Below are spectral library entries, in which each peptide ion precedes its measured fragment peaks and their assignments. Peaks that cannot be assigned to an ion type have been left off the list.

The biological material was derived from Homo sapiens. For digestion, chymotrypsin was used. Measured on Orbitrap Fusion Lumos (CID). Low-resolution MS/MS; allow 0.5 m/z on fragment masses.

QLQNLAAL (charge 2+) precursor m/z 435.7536
132.1  11 y1 / 203.2  43 y2 / 274.1  12 y3 / 370.3  60 b3 / 371.3  2 b3+i / 387.3  2 y4 / 426.9  95 precursor-H2O^2 / 597.3  21 b5 / 598.3  7 b5+i / 651.4  2 b6-NH3
668.4  100 b6 / 669.4  32 b6+i / 722.5  7 b7-NH3 / 723.5  3 b7-NH3+i / 739.4  79 b7 / 740.4  30 b7+i
Certainty: confident

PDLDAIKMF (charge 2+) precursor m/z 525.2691
441.6  71 b4 / 443.2  100 b8^2 / 484.5  7 a5 / 494.4  13 b5-H2O / 512.5  31 b5 / 513.6  6 b5+i / 516.6  5 precursor-H2O^2 / 538.5  32 y4 / 539.5  11 y4+i / 607.5  8 b6-H2O
609.5  48 y5 / 610.5  18 y5+i / 625.5  88 b6 / 626.5  31 b6+i / 724.5  60 y6 / 725.5  26 y6+i / 753.5  71 b7 / 754.5  29 b7+i / 837.5  72 y7 / 838.5  38 y7+i
866.5  12 b8-H2O / 884.5  38 b8 / 885.5  21 b8+i / 952.5  26 y8 / 953.5  14 y8+i
Certainty: confident

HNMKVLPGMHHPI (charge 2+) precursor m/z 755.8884
365.3  7 b3-H2O / 503.5  21 y4 / 573.5  7 b10^2 / 592.4  18 b5-H2O / 610.4  8 b5 / 641.9  69 b11^2 / 690.4  100 b12^2 / 723.5  35 b6 / 724.5  13 b6+i / 788.5  40 y7
789.5  15 y7+i / 901.6  19 y8 / 902.6  8 y8+i / 1000.6  13 y9 / 1111.6  7 y10-NH3 / 1128.7  10 y10 / 1145.6  15 b10 / 1146.6  9 b10+i / 1259.8  11 y11 / 1260.7  8 y11+i
1282.7  11 b11 / 1283.7  9 b11+i
Certainty: confident

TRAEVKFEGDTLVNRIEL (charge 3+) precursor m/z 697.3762
458.4  37 b4 / 481.5  32 b8^2 / 557.3  57 b5 / 567.5  89 b10^2 / 573.4  72 b15^3 / 644.4  100 y5 / 645.3  33 y5+i / 665.4  38 b12-H2O^2 / 674.4  48 b12^2 / 685.4  69 b6
743.5  90 y6 / 744.5  33 y6+i / 856.6  41 y7 / 906.7  37 b16-H2O^2 / 915.7  55 b16^2 / 957.6  71 y8 / 958.6  47 y8+i / 980.3  51 b17^2 / 1129.6  40 y10
Certainty: confident